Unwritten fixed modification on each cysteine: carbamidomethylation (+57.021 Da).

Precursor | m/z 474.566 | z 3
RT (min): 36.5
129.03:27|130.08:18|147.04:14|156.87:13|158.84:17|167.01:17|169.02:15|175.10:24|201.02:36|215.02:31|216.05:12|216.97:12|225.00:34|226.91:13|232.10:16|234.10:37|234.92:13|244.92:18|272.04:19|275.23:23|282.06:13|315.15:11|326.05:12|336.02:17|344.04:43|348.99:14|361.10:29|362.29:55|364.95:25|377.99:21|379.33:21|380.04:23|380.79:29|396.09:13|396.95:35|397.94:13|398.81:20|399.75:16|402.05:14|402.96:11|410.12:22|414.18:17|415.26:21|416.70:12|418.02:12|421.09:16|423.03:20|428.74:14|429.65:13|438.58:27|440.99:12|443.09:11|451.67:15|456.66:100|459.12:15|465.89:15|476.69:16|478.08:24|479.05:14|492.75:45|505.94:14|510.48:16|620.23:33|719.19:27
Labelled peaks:
m/z 147.04: y1
m/z 234.10: y2
m/z 364.95: y3
m/z 478.08: y4
m/z 225.00: b2
m/z 362.29: b3
m/z 459.12: b4
m/z 215.02: b6^3
m/z 423.03: b8^2
m/z 396.95: b11^3
m/z 129.03: y1-H2O
m/z 344.04: b3-H2O
Sequence: SHHPPSDSVLMSK (0.99)
Elemental formula: C60H96N18O20S
Monoisotopic mass: 1420.6769 Da
Bond coverage: 9 of 12
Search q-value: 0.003

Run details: Material from Arabidopsis thaliana was analysed. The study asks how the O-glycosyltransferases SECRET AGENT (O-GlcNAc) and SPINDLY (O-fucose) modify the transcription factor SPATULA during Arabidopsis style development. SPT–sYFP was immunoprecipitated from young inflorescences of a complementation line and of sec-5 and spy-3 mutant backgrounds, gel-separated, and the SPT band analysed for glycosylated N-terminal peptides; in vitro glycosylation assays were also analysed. Peptides were generated by digestion with trypsin. MS/MS on Orbitrap Fusion, fragmentation by HCD. Fragment m/z values are accurate only to about 0.5.